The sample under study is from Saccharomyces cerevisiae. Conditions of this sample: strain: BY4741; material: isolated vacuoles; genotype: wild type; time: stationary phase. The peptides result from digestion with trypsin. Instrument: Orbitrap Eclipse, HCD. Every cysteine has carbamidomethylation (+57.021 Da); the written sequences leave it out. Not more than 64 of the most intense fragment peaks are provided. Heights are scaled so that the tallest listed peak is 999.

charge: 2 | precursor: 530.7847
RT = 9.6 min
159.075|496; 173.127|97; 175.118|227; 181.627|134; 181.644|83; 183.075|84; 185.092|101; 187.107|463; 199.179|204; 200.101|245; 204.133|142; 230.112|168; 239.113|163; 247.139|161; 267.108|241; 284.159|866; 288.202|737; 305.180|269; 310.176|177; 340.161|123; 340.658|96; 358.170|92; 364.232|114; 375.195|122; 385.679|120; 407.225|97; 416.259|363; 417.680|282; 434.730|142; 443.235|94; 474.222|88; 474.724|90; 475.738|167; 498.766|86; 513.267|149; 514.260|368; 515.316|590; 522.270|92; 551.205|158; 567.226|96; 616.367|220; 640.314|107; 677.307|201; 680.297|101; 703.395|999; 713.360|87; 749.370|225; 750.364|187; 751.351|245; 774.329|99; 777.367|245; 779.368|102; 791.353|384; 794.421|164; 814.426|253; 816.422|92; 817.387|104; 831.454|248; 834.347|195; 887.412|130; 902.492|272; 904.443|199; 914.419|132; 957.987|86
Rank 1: SAAQSTPITGK - very strong
Chemical formula: C44H77N13O17
Monoisotopic mass: 1059.5560 Da
Error: -1.1 ppm
Protein: ATP synthase subunit beta, mitochondrial (ATP2, P00830)
Protein positions: 35-45
Observed mass: 1059.555 Da
Cleavage: one end was not made by the enzyme
Assignments: 159.075 (b2), 187.107 (y2-17), 204.133 (y2), 230.112 (b3), 305.180 (y3), 340.161 (b4-18), 358.170 (b4), 407.225 (y8-18(2+)), 443.235 (y9-17(2+)), 515.316 (y5), 522.270 (precursor-17(2+)), 616.367 (y6), 703.395 (y7), 814.426 (y8-17), 831.454 (y8), 902.492 (y9)